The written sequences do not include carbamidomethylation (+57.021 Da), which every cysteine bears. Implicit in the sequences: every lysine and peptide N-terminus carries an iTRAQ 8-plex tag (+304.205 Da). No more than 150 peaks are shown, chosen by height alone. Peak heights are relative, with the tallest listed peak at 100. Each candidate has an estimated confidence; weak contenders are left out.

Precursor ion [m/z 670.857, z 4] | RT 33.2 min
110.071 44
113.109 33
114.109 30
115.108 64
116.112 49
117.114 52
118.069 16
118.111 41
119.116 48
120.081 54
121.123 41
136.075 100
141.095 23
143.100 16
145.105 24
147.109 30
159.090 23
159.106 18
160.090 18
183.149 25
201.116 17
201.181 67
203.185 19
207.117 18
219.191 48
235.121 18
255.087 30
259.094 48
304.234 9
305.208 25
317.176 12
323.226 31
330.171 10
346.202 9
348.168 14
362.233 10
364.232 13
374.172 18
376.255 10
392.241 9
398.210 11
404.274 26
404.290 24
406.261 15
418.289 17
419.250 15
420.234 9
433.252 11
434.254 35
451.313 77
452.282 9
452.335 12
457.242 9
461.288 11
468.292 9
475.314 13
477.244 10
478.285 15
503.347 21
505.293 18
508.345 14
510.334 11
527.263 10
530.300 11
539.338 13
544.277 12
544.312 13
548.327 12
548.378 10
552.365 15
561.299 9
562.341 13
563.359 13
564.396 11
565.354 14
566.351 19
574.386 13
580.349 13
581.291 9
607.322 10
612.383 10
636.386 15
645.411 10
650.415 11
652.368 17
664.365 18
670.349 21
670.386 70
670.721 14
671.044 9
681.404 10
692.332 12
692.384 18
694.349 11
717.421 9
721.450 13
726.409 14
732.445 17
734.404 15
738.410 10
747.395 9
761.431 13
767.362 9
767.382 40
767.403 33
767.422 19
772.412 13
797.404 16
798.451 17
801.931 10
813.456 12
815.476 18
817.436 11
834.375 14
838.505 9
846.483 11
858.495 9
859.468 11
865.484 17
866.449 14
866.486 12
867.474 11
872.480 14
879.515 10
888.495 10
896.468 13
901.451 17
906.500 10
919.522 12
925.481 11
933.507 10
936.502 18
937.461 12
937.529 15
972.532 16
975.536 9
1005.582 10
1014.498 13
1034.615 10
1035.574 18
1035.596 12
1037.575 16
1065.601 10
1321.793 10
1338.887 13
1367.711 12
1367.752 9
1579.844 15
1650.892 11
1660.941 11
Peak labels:
y1	451.31
y3	650.42
y4	721.45
y5	858.50
y6	1005.58
b1	434.25
b2	505.29
b3	652.37
b4	767.38
b5	866.45
y2-NH3	562.34
y7-NH3++	530.30
a1	406.26
immonium H	110.07
immonium Y	136.08
reporter ion	113.11
reporter ion	114.11
reporter ion	115.11
reporter ion	116.11
reporter ion	117.11
reporter ion	118.11
reporter ion	119.12
reporter ion	121.12
Call: EAFDVAYNNIYAFHAAQK - high
Modified residues: only the fixed ones; Molecular formula: C110[13C]14H182N30[15N]2O34; Observed mass: 2679.399 Da; Residues the ladder does not order: A6-A12, A16-Q17

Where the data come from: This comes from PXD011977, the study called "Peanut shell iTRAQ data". Sampled organism(s): Arachis hypogaea. Sample details: run type: fraction series; material: shell; extract: high-pH reversed-phase peptide fraction; itraq channels: mixed treatment conditions. Proteins were digested with trypsin. Spectra from TripleTOF 5600.